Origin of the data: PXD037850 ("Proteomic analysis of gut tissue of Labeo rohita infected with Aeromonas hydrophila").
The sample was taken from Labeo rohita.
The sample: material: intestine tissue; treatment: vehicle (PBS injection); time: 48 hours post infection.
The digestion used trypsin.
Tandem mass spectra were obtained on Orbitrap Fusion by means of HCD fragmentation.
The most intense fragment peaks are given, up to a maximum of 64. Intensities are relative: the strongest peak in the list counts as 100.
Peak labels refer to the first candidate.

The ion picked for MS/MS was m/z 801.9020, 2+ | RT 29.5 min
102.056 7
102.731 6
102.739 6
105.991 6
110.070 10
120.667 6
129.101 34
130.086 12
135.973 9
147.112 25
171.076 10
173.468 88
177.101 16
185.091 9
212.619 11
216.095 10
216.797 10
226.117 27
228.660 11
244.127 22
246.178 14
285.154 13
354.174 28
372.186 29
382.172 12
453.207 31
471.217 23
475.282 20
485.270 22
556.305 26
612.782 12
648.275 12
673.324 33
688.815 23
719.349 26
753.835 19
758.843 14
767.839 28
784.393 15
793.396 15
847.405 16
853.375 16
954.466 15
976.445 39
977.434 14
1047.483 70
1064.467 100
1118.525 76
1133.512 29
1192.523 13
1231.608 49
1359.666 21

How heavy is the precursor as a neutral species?
M = (m/z − 1.00728) × 2 = 1601.789 Da.

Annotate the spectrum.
{"147.112": "y1+ +K", "246.178": "y2+ +V", "475.282": "y5+ +SAA", "719.349": "y7+ +ED", "847.405": "y8+ +Q", "976.445": "y9+ +E", "1047.483": "y10+ +A", "1118.525": "y11+ +A", "1231.608": "y12+ +L", "1359.666": "y13+ +Q", "244.127": "b2+ +DK", "372.186": "b3+ +Q", "485.270": "b4+ +L", "556.305": "b5+ +A", "129.101": "y1-H2O+", "130.086": "y1-NH3+", "226.117": "b2-H2O+", "354.174": "b3-H2O+", "793.396": "precursor-NH3++", "102.056": "E immonium"}

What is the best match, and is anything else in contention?
DKQLAAEQEDSAAVK 99%

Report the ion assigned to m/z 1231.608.
mz=1231.608; ion=y12+; description=the last 12 residues (LAAEQEDSAAVK), charge 1+

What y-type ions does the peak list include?
y1, y2, y5, y7, y8, y9, y10, y11, y12 and y13.